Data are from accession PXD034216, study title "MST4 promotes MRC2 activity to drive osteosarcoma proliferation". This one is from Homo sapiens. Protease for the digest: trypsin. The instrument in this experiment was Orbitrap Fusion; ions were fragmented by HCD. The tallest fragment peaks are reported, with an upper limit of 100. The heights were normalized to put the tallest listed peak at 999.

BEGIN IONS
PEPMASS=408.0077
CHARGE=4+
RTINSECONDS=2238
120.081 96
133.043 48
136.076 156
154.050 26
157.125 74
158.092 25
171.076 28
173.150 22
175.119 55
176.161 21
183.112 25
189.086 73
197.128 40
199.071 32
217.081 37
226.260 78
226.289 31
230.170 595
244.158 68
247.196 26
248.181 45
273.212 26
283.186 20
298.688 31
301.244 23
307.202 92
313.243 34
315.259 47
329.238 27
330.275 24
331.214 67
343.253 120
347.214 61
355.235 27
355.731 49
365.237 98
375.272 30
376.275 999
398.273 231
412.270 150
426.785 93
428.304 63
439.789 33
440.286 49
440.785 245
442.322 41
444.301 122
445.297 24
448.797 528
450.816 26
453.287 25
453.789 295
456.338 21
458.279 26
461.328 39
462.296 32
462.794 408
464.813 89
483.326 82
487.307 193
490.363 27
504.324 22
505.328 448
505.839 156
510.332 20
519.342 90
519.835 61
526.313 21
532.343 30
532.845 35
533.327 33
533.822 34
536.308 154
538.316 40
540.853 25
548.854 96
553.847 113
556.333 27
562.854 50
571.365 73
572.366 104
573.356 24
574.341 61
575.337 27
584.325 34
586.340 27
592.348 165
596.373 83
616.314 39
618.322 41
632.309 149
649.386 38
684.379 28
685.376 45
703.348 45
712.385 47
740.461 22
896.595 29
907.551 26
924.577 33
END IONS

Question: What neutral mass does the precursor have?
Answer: It comes to 1628.002 Da, via (m/z − 1.00728) × 4.

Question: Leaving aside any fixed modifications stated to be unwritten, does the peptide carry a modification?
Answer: Yes, namely a TMT 6/10/11-plex tag on the N-terminus and a TMT 6/10/11-plex tag on K10.

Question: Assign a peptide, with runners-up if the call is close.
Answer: [TMT6plex]-LNRPLTLSEK[TMT6plex] (99%)

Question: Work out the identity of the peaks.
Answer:
189.086 → SE-CO internal
199.071 → SE-H2O internal
217.081 → SE internal
230.170 → cleaved tag
244.158 → y2-H2O²⁺
298.688 → b3-NH3²⁺
307.202 → b3²⁺
315.259 → a1
343.253 → b1
347.214 → b4-NH3²⁺
355.731 → b4²⁺
376.275 → y1
412.270 → b5²⁺
453.789 → b6-H2O²⁺
462.794 → b6²⁺
487.307 → y2-H2O
510.332 → b7-H2O²⁺
519.342 → b7²⁺
553.847 → b8-H2O²⁺
562.854 → b8²⁺
574.341 → y3-H2O
592.348 → y3
596.373 → b3-NH3
907.551 → b6-NH3
924.577 → b6

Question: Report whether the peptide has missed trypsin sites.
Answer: There are none.

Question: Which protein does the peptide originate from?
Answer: Aconitate hydratase, mitochondrial (ACO2, Q99798), residues 59 to 68.

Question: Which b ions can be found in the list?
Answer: b1, b3, b4, b5, b6, b7 and b8.